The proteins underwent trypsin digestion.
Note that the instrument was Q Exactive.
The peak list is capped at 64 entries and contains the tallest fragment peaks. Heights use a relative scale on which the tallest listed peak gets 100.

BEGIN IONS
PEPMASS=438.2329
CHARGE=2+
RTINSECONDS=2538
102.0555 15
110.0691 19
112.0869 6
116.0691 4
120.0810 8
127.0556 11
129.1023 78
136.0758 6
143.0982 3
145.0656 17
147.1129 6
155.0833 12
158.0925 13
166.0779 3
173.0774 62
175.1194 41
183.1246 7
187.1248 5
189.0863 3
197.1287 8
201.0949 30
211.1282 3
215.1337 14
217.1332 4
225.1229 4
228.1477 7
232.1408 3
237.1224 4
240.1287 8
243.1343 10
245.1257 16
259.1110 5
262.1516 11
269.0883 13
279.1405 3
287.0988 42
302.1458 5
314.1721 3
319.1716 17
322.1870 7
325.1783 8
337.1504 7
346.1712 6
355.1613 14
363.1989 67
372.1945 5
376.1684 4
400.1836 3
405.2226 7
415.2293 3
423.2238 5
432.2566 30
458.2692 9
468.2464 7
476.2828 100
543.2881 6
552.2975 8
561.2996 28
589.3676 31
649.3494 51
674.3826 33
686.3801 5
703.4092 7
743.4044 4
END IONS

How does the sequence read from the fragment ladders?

Given a precursor m/z of 438.2329 and a charge of 2+, the neutral mass equals 874.451 Da.

y series, C-terminal residue first, counted from water plus a proton (19.018):
y1 175.1194: +156.1016 = R
y2 262.1516: +87.0322 = S
y3 363.1989: +101.0473 = T
y4 476.2828: +113.0839 = L/I
y5 589.3676: +113.0848 = L/I
y6 703.4092: +114.0416 = N
Whole peptide (MH+) minus the last y ion: 172.05 = a mass that would fit D + G

b ions, from the N-terminus, starting at a proton (1.007):
b ion 287.0988: +286.0915 = an open gap
b ion 400.1836: +113.0848 = L/I

So far the sequence reads (172.05 Da)NLLTSR, with masses in place of the unread parts. Each L may be isoleucine.

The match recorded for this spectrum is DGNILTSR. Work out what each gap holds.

- DG: calculated 172.048, observed 172.05
The peptide's calculated mass is 874.451 Da.

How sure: 99%
Annotated peaks: 175.1194 = y1+, 262.1516 = y2+, 363.1989 = y3+, 476.2828 = y4+, 589.3676 = y5+, 703.4092 = y6+, 287.0988 = b3+, 400.1836 = b4+, 158.0925 = y1-NH3+, 245.1257 = y2-NH3+, 346.1712 = y3-NH3+, 458.2692 = y4-H2O+, 686.3801 = y6-NH3+, 743.4044 = y7-NH3+, 269.0883 = b3-H2O+, 112.0869 = imm. R-NH3